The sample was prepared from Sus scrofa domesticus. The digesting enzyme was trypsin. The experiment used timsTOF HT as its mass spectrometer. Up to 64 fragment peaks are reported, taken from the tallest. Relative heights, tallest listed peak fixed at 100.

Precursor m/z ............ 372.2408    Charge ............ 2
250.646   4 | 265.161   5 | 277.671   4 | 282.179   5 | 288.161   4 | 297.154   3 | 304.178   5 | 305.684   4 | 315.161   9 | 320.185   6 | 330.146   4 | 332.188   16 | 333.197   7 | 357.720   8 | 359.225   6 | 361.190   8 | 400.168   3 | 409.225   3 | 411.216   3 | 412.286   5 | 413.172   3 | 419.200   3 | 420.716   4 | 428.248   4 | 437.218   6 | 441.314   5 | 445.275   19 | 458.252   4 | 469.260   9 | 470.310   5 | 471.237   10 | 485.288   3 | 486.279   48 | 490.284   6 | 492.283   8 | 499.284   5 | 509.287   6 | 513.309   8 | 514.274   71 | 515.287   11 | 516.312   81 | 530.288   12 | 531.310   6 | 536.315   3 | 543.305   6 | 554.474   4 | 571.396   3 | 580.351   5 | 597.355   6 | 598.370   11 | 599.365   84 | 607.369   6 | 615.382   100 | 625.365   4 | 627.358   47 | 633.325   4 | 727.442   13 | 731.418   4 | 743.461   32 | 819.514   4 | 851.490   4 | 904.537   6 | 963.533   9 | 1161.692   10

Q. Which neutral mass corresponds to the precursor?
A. The m/z less the proton mass (1.00728), all multiplied by 2, is 742.467 Da.

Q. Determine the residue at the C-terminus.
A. Residue: lysine (K).

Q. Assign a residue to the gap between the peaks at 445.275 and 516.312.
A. The interval measures 71.037 and matches alanine (A), residue mass 71.037.

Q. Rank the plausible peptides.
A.
1. KVAIGQK (0.95)

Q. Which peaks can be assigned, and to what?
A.
332.188 y3
445.275 y4
516.312 y5
615.382 y6
412.286 b4
315.161 y3-NH3
428.248 y4-NH3
499.284 y5-NH3
282.179 b3-NH3
580.351 b6-NH3

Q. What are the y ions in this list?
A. y3, y4, y5 and y6.

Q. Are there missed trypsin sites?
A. Number missed: 1, directly after K1.

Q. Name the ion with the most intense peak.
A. The peak at m/z 615.382 comes from y6, that is, the last 6 residues (VAIGQK), charge 1+.

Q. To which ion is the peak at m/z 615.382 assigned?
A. m/z 615.382 = y6; the last 6 residues (VAIGQK), charge 1+.